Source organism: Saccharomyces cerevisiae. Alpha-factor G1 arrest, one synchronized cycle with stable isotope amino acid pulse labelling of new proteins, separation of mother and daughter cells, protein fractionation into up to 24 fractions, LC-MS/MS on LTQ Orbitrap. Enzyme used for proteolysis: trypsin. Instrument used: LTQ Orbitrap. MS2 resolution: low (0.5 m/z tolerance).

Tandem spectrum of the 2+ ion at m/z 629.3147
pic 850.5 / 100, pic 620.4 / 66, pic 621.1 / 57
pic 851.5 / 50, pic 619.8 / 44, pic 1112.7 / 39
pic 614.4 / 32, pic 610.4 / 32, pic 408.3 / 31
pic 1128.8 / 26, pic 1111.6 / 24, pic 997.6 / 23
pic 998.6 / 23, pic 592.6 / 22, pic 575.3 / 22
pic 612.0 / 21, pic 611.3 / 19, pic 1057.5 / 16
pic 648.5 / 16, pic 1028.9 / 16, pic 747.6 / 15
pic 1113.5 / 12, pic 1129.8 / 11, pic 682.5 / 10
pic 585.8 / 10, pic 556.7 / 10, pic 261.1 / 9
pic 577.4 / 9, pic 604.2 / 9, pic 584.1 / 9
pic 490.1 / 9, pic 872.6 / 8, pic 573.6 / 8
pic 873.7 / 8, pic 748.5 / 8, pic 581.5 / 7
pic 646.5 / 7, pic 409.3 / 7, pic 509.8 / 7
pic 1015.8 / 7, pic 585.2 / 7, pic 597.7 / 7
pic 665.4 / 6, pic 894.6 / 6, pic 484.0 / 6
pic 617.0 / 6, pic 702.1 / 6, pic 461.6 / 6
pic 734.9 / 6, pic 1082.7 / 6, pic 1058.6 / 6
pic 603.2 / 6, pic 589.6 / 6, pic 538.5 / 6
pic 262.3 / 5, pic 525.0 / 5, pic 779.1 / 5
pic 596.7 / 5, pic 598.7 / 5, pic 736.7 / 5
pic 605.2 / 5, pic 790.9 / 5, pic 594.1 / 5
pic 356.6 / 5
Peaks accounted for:
y2	261.1
y3	408.3
y3 13C	409.3
b5	577.4
y5	610.4
parent-H2O 2+	620.4
b6	648.5
b8	850.5
b8 13C	851.5
b9	997.6
b10	1111.6
Call: RIGYSASDFNK
Certainty: 99%
Other contenders: none in contention
Calculated monoisotopic mass: 1256.6149 Da | Precursor error: -0.1 ppm | Bond coverage: 5 of 10 | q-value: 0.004 | Organism: Saccharomyces cerevisiae | Residues the ladder does not order: R1-S5, S7-D8